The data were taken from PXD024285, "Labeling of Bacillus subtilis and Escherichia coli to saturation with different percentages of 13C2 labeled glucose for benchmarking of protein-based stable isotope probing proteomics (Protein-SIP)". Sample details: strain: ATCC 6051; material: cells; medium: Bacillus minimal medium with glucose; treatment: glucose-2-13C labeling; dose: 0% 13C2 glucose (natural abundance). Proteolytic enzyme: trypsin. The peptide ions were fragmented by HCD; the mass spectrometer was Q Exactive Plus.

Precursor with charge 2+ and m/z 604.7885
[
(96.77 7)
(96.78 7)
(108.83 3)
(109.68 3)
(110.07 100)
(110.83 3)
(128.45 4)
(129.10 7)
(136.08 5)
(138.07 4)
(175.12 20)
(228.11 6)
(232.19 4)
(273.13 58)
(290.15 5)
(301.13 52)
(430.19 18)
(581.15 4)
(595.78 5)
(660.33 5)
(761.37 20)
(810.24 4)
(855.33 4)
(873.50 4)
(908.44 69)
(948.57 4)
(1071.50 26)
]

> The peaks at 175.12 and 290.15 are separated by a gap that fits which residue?
Between the peaks lies a gap of 115.03, matching aspartate (D), for which the residue mass is 115.03.

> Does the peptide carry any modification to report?
None to report.

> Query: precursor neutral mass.
The neutral mass is 1207.562 Da, from (m/z − 1.00728) × 2.

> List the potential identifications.
1. HYFTLQEDR (0.99)

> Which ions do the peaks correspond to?
y1 175.12, y2 290.15, y5 660.33, y6 761.37, y7 908.44, y8 1071.50, b2 301.13, b3-H2O 430.19, a2 273.13, prec-H2O++ 595.78, immonium H 110.07, immonium Y 136.08

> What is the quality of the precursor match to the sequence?
The calculated m/z comes out at 604.7884, for an error of +0.2 ppm.

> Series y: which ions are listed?
y1, y2, y5, y6, y7 and y8.

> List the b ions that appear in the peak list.
b2.

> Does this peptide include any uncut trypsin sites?
There are none.